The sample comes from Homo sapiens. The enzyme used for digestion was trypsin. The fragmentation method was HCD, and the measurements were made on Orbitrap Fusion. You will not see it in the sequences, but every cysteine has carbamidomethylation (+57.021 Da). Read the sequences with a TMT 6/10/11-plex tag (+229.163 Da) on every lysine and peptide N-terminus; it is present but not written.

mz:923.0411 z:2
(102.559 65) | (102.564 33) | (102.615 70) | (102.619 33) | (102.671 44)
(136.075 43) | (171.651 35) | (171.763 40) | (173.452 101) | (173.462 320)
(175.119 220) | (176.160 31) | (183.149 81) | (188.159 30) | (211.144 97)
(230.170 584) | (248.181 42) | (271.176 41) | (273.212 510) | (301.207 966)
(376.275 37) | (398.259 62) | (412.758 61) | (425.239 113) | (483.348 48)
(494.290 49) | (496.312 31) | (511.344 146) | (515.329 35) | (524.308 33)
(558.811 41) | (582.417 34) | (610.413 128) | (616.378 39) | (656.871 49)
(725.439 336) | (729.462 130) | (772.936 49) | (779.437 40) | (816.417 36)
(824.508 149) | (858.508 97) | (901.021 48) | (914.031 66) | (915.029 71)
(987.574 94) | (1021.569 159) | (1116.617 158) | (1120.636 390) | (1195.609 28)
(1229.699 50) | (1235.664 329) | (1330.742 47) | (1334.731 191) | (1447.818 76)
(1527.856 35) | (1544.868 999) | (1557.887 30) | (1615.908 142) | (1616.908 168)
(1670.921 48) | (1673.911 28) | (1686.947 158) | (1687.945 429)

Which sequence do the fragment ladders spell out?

The precursor is at m/z 923.0411, its charge is 2+, and its neutral mass is 1844.068 Da.

y ladder, starting at 19.018 for water plus a proton, read from the C-terminus:
y1 175.119: +156.101 = R
y 515.329: +340.210 = a gap (residues unknown)
y 616.378: +101.049 = T
y 729.462: +113.084 = L/I
y 858.508: +129.046 = E
y 1021.569: +163.061 = Y
y 1120.636: +99.067 = V
y 1235.664: +115.028 = D
y 1334.731: +99.067 = V
y 1447.818: +113.087 = L/I
y 1544.868: +97.050 = P
Taking the last y ion from MH+ leaves 300.21 = A with the terminal +229.16

From a start of one proton (1.007), the b ions read from the N-terminal end:
b1 301.207: +300.200 = A with the terminal +229.16
b2 398.259: +97.052 = P
b3 511.344: +113.085 = L/I
b4 610.413: +99.069 = V
b5 725.439: +115.026 = D
b6 824.508: +99.069 = V
b7 987.574: +163.066 = Y
b8 1116.617: +129.043 = E
b9 1229.699: +113.082 = L/I
b10 1330.742: +101.043 = T
b12 1557.887: +227.145 = possibly A + R, or L/I + N, or Q + V
Difference between MH+ less water and the last b ion: 269.18 = possibly L/I + R

The complement of y 175.119 lies 113.08 from b 1557.887: L/I

These singly charged ions give only part of the sequence: APLVDVYELT[gap 227.145]LR. L stands for leucine or isoleucine, which have the same mass.

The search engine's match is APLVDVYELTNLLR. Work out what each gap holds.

227.145: NL, 227.127 by calculation
The peptide's calculated mass is 1844.061 Da.

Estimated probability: 0.99
Peak assignments: 1544.868 (y13); 301.207 (b1); 230.170 (whole tag); 273.212 (a1); 1120.636 (y9); 725.439 (b5); 1235.664 (y10); 175.119 (y1); 1334.731 (y11); 1021.569 (y8); 1116.617 (b8); 824.508 (b6); 511.344 (b3); 729.462 (y6); 610.413 (b4); 425.239 (PLVD internal); 858.508 (y7); 211.144 (PL internal); 987.574 (b7); 183.149 (PL-28 internal); 1447.818 (y12); 914.031 (p-18(2+)); 398.259 (b2); 1229.699 (b9); 772.936 (y13(2+)); 483.348 (a3); 1330.742 (b10); 136.075 (immonium Y); 271.176 (y2-17); 616.378 (y5); 515.329 (y4); 1527.856 (y13-17); 582.417 (a4); 524.308 (PLVDV internal); 1557.887 (b12)